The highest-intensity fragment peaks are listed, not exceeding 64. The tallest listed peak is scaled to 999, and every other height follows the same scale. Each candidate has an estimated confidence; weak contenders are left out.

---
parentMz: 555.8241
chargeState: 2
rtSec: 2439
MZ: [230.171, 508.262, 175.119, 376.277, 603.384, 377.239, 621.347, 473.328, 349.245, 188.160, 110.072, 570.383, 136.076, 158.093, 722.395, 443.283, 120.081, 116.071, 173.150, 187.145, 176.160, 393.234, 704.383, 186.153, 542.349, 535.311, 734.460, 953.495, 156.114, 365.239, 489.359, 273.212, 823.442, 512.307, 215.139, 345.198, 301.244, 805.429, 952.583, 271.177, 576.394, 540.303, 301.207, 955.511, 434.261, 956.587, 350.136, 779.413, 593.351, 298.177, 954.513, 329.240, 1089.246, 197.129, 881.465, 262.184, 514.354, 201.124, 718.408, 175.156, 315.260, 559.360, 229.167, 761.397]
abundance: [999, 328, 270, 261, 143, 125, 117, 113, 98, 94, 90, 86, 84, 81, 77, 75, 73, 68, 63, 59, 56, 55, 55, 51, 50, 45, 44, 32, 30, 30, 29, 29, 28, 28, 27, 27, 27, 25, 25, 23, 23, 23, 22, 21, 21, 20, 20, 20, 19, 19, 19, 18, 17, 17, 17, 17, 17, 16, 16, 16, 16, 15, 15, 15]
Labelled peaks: y1 +R at 175.119; y5 at 603.384; y6 +D at 718.408; b1 +(+229.16)-Y at 393.234; b2 +D at 508.262; b3 +I at 621.347; b4 +T at 722.395; b5 +T at 823.442; y1-17 at 158.093; y2-17 at 271.177; b4-18 at 704.383; b5-18 at 805.429; a1 at 365.239; a3 at 593.351; Imm-Y at 136.076; cleaved tag at 230.171
Candidate: (+229.16)-YDITTLR - 99%
Mods: a TMT 6/10/11-plex tag on the N-terminus | Chemical formula: C47[13C]4H84N11[15N]O15 | Error: +4.8 ppm | Matched intensity: 53% | Bonds covered: 6 of 6 | Protein match: Troponin T, fast skeletal muscle (Tnnt3, Q9QZ47) | Organism: Mus musculus | Measured neutral mass: 1109.634 Da

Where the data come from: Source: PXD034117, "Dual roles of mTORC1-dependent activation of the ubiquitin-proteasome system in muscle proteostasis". organism=Mus musculus. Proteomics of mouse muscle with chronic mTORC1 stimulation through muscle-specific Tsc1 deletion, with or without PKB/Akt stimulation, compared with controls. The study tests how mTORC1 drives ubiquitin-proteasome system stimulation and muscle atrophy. Experimental condition: material: skeletal muscle. Digestion of the proteins employed trypsin. Source instrument: Q Exactive HF.